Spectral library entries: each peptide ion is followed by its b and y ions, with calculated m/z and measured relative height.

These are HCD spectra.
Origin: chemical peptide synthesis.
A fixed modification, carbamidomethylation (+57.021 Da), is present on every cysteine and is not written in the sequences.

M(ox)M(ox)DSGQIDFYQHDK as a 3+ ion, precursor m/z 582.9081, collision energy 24
147.113 / 115 = y1 | 200.103 / 31 = y3^2 | 262.140 / 166 = y2 | 295.078 / 215 = b2 | 345.664 / 123 = y5^2 | 399.199 / 220 = y3
410.105 / 83 = b3 | 419.198 / 530 = y6^2 | 476.712 / 359 = y7^2 | 497.137 / 64 = b4 | 527.257 / 212 = y4 | 533.254 / 293 = y8^2
554.159 / 132 = b5 | 597.283 / 24 = y9^2 | 625.794 / 315 = y10^2 | 669.310 / 628 = y11^2 | 682.217 / 999 = b6 | 690.321 / 534 = y5
726.823 / 970 = y12^2 | 743.292 / 77 = b12^2 | 795.301 / 133 = b7 | 800.341 / 185 = y13^2 | 837.389 / 557 = y6 | 910.328 / 346 = b8
952.416 / 797 = y7 | 1057.396 / 73 = b9 | 1065.500 / 162 = y8

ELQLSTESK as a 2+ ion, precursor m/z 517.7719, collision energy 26
147.113 / 35 = y1 | 234.145 / 183 = y2 | 243.134 / 112 = b2 | 276.137 / 13 = y5^2 | 332.679 / 7 = y6^2 | 363.187 / 74 = y3
371.193 / 111 = b3 | 396.709 / 105 = y7^2 | 453.251 / 32 = y8^2 | 464.235 / 243 = y4 | 484.277 / 18 = b4 | 551.267 / 999 = y5
571.309 / 5 = b5 | 664.351 / 788 = y6 | 792.410 / 387 = y7 | 905.494 / 11 = y8

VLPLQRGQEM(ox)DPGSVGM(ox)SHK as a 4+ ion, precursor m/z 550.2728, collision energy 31
147.113 / 91 = y1 | 213.160 / 516 = b2 | 284.172 / 48 = y2 | 288.134 / 71 = y5^2 | 337.668 / 118 = y6^2 | 371.204 / 61 = y3
381.184 / 74 = y7^2 | 458.221 / 912 = y9^2 | 515.735 / 57 = y10^2 | 518.239 / 60 = y4 | 575.261 / 563 = y5 | 592.598 / 128 = y16^3
630.293 / 134 = y17^3 | 653.774 / 21 = y12^2 | 662.644 / 999 = y18^3 | 674.329 / 233 = y6 | 761.361 / 282 = y7 | 818.383 / 166 = y8
888.394 / 104 = y16^2 | 915.435 / 322 = y9 | 944.936 / 50 = y17^2 | 1030.462 / 56 = y10